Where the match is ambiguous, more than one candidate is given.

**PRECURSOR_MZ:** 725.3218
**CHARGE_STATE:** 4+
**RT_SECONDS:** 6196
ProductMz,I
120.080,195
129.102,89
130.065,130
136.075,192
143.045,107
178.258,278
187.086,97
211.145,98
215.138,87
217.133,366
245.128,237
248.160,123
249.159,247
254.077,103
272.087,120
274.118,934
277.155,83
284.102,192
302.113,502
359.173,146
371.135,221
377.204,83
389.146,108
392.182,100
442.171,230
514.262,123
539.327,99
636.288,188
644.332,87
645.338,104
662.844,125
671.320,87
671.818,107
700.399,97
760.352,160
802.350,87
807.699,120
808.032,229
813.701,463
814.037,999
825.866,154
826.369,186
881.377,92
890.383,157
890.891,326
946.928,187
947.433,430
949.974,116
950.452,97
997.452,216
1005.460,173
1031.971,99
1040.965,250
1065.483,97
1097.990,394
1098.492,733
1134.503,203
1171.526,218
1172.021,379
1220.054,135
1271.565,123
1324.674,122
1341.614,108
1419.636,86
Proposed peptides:
  DWSAPFNSTIEMTFHESQEFHETK [99%]
PTMs: none | Molecular formula: C129H180N32O43S | Precursor error: -0.8 ppm | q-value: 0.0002 | Observed mass: 2897.258 Da | Order not fixed by the main ion series: D1-W2, T13-F14, S17-F20, T23-K24
Annotation: 814.037 y20+++ 13C, 274.118 a2, 1098.492 y18++ 13C, 302.113 b2, 813.701 y20+++, 1097.990 y18++, 1172.021 y19++ 13C, 217.133 internal PF-CO, 890.891 y14++ 13C, 1040.965 y17++, 245.128 internal PF, 442.171 b4-H2O, 371.135 b3-H2O, 1171.526 y19++, 997.452 y16++, 1134.503 y9, 120.080 imm F, 284.102 b2-H2O, 636.288 y10++, 946.928 y15++, 826.369 y13++ 13C, 1005.460 y8, 760.352 y12++, 890.383 y14++, 825.866 y13++, 359.173 internal PFN, 1220.054 y20++, 248.160 y2, 1271.565 y10, 514.262 y4, 389.146 b3, 1031.971 y17-H2O++, 881.377 y14-H2O++, 129.102 y1-H2O, 215.138 internal TI, 377.204 y3

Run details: The sample: organism: Saccharomyces cerevisiae. Proteins were proteolysed with trypsin. Fragmentation was carried out by HCD.